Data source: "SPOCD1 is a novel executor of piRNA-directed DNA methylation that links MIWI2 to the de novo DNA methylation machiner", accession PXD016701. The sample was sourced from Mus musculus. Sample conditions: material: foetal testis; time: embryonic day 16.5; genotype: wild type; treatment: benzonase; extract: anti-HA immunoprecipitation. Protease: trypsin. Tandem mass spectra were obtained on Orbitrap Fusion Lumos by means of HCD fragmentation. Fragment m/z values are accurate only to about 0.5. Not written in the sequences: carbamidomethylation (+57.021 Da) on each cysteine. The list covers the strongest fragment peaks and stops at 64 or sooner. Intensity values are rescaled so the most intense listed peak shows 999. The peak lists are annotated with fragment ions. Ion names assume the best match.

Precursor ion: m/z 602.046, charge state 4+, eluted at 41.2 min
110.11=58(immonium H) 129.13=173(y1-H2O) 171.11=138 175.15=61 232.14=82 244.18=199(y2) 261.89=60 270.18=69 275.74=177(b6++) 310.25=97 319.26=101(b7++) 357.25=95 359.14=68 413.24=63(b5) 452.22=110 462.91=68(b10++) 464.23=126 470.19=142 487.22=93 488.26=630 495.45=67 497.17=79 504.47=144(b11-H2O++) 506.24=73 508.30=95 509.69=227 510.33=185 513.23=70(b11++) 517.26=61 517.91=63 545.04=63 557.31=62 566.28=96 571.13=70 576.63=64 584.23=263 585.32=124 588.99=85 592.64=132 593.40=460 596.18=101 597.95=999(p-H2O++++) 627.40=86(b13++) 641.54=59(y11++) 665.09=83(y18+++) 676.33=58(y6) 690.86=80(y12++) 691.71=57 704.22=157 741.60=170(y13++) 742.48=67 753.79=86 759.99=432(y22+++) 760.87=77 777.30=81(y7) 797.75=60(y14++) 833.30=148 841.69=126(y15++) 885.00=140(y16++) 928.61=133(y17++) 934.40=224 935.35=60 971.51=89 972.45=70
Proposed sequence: KGGGLHSSSLTVECSKTSESEPK
Confidence: almost certain, 99%
Runners-up: none in contention
Theoretical neutral mass: 2404.1540 Da
Intensity explained: 41%
Bonds covered: 13 of 22
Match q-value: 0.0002
Precursor neutral mass: 2404.155 Da
Residues whose order the peaks leave open: G2-L5, C14-K16, S18-E21, P22-K23